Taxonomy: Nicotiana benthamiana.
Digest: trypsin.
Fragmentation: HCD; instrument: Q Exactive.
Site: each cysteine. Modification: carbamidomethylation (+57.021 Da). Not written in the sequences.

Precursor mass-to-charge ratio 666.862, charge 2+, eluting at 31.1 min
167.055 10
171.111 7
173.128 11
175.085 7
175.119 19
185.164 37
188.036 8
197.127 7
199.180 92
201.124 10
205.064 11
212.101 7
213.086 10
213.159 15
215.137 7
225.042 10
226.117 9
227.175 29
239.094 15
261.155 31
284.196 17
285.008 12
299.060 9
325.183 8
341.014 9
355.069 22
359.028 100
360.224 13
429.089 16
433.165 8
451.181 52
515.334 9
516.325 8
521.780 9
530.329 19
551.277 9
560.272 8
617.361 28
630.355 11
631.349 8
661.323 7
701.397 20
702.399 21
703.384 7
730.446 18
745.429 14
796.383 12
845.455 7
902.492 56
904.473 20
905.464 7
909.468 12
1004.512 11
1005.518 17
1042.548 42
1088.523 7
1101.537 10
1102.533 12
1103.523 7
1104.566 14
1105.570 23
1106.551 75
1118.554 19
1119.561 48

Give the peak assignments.
a(2): 199.180
y(11): 1106.551
y(9): 902.492
y(11)-CH4SO: 1042.548
y(2): 261.155
b(2): 227.175
y(6): 617.361
y(5): 530.329
y(7): 730.446
b(3): 284.196
y(3): 360.224

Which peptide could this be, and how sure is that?
#1 LLGM(+15.99)GDLSGLVNK (0.99)